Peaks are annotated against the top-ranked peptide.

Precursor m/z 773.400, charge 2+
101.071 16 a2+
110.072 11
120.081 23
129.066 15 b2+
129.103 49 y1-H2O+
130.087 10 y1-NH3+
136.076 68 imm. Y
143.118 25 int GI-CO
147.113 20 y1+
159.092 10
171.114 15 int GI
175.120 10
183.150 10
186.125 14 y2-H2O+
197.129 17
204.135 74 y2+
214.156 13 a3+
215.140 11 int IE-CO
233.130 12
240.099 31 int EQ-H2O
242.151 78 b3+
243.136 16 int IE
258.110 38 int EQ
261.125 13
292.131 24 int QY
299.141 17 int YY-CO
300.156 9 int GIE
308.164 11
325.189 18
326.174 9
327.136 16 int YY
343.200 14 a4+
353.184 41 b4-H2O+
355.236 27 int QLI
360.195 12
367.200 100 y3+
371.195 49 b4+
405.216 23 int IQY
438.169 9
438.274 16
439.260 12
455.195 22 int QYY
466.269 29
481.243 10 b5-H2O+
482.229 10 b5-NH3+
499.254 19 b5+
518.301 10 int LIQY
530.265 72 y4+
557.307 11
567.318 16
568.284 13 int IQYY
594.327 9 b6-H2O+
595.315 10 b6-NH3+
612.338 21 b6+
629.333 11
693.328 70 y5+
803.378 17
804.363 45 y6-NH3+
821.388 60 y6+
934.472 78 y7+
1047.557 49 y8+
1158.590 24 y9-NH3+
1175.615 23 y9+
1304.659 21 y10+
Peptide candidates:
- AGIEQLIQYYYGK (99%)
Chemical formula: C73H108N16O21 | Backbone bonds with an ion: 11 of 12 | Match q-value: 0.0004 | Protein: LOW QUALITY PROTEIN: apolipoprotein F (APOF, A0A6J2D3A5) | Taxon: Zalophus californianus | Residues whose order the peaks leave open: A1-G2

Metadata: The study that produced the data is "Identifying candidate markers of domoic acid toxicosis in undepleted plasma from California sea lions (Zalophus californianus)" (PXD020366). The sample was prepared from Zalophus californianus. Sample details: material: plasma, undepleted. Protein digestion was performed with trypsin. Spectrometer: Orbitrap Fusion Lumos.